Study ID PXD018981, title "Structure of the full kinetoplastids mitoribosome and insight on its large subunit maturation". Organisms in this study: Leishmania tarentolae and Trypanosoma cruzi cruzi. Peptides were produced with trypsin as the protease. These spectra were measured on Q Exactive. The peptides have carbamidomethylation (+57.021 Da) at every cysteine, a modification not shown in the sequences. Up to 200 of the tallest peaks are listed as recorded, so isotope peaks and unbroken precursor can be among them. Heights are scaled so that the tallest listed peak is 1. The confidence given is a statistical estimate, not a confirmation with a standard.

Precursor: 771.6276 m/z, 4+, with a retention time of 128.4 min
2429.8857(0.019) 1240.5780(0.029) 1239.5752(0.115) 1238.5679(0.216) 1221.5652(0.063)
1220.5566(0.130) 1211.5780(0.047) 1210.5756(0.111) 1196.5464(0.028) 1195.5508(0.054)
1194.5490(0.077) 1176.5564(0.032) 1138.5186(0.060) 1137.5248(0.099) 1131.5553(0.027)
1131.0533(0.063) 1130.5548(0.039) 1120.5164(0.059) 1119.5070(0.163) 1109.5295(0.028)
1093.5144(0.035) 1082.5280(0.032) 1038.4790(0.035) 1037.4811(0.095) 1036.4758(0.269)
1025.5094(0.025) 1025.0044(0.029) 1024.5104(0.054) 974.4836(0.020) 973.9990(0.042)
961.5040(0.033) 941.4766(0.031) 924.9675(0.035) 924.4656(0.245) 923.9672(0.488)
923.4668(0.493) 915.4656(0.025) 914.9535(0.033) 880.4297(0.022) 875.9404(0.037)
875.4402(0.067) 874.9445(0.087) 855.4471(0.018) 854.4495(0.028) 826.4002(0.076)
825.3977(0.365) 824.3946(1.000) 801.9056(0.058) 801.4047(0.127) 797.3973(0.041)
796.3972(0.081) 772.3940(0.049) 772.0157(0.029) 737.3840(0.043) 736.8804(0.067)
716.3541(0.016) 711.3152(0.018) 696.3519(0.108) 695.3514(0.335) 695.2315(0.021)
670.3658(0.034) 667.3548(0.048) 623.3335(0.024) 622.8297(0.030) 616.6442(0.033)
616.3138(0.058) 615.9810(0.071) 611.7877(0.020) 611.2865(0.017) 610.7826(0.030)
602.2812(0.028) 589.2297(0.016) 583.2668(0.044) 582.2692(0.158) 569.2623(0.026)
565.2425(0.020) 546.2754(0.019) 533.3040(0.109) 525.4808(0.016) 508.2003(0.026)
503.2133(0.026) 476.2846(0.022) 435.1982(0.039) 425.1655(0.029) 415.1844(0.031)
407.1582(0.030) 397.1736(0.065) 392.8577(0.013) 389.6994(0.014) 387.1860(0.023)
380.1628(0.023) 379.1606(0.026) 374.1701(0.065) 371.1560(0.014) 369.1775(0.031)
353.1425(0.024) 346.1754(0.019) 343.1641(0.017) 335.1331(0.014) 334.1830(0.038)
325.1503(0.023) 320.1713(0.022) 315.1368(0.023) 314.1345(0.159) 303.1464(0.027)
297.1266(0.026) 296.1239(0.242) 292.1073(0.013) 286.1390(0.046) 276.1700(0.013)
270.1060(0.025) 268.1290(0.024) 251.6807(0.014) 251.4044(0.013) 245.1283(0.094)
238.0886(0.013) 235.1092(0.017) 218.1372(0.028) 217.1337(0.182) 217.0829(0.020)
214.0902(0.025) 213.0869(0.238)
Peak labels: 276.1700 = y2 +TR | 476.2846 = y4 +SL | 533.3040 = y5 +G | 670.3658 = y6 +H | 854.4495 = y8 +PS | 941.4766 = y9 +S | 622.8297 = y11++ +FR | 736.8804 = y13++ +EV | 801.4047 = y14++ +E | 874.9445 = y15++ +F | 923.4668 = y16++ +P | 615.9810 = y16+++ | 973.9990 = y17++ +T | 1024.5104 = y18++ +T | 1130.5548 = y20++ +PD | 320.1713 = b2 +YR | 435.1982 = b3 +D | 582.2692 = b4 +F | 695.3514 = b5 +I | 824.3946 = b6 +E | 1036.4758 = b8 +PD | 1137.5248 = b9 +T | 569.2623 = b9++ | 1238.5679 = b10 +T | 914.9535 = y16-NH3++ | 303.1464 = b2-NH3 | 565.2425 = b4-NH3 | 1119.5070 = b9-H2O | 1220.5566 = b10-H2O | 610.7826 = b10-H2O++ | 667.3548 = a5 | 796.3972 = a6 | 1109.5295 = a9 | 1210.5756 = a10 | 213.0869 = internal PD | 217.0829 = internal DT | 217.1337 = internal PF-CO | 245.1283 = internal PF | 296.1239 = internal PDT-H2O | 314.1345 = internal PDT | 346.1754 = internal TPF | 374.1701 = internal PFE | 415.1844 = internal PDTT | 503.2133 = internal PFEE | 602.2812 = internal PFEEV | 214.0902 = internal PD isotope | 218.1372 = internal PF-CO isotope | 297.1266 = internal PDT-H2O isotope | 315.1368 = internal PDT isotope | 611.2865 = b10-H2O++ isotope | 611.7877 = b10-H2O++ 2nd isotope | 616.3138 = y16+++ isotope | 616.6442 = y16+++ 2nd isotope | 623.3335 = y11++ isotope | 696.3519 = b5 isotope | 737.3840 = y13++ isotope | 797.3973 = a6 isotope | 801.9056 = y14++ isotope | 825.3977 = b6 isotope | 826.4002 = b6 2nd isotope | 855.4471 = y8 isotope | 875.4402 = y15++ isotope | 875.9404 = y15++ 2nd isotope | 923.9672 = y16++ isotope | 924.4656 = y16++ 2nd isotope | 924.9675 = y16++ 3rd isotope | 1025.0044 = y18++ isotope | 1025.5094 = y18++ 2nd isotope | 1037.4811 = b8 isotope | 1038.4790 = b8 2nd isotope | 1120.5164 = b9-H2O isotope | 1131.0533 = y20++ isotope | 1131.5553 = y20++ 2nd isotope | 1138.5186 = b9 isotope | 1211.5780 = a10 isotope | 1221.5652 = b10-H2O isotope | 1239.5752 = b10 isotope | 1240.5780 = b10 2nd isotope
Putative IDs:
* YRDFIEPDTTPFEEVFRSPSHGSLTR (0.99)
Molecular formula: C138H203N37O44; Theoretical neutral mass: 3082.4785 Da; Precursor error: +0.9 ppm; Share of listed intensity explained: 87%; Bonds covered: 18 of 25; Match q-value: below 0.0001; Organism: Leishmania tarentolae; Observed mass: 3082.481 Da